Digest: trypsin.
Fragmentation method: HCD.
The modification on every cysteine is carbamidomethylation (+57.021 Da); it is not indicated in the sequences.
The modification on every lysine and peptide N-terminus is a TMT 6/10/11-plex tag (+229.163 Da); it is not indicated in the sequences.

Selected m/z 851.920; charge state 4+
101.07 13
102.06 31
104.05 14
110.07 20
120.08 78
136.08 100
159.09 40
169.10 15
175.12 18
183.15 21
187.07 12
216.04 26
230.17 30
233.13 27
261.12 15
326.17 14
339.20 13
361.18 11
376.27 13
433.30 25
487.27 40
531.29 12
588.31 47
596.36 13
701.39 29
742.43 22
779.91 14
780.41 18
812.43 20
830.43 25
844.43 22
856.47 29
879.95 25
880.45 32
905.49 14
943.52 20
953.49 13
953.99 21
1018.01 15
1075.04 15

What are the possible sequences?
EQPLDEEMKEAFQNAY[Phospho]LELGGLGER
Confidence: 90%
Lower-ranked matches: n/a

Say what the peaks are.
- 101.07: Imm-Q
- 102.06: Imm-E
- 104.05: Imm-M
- 120.08: Imm-F
- 136.08: Imm-Y
- 175.12: y1+
- 187.07: int(GE)
- 216.04: Imm-Y(ph)
- 230.17: cleaved tag
- 326.17: int(PLD)
- 339.20: int(QPL)
- 361.18: y3+
- 487.27: b2+
- 531.29: y5+
- 588.31: y6+
- 701.39: y7+
- 779.91: b9++
- 780.41: b9++ 13C
- 812.43: b5+
- 830.43: y8+
- 844.43: b10++
- 879.95: b11++
- 880.45: b11++ 13C
- 943.52: y9+
- 953.49: b12++
- 953.99: b12++ 13C

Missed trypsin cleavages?
n = 1; after K9.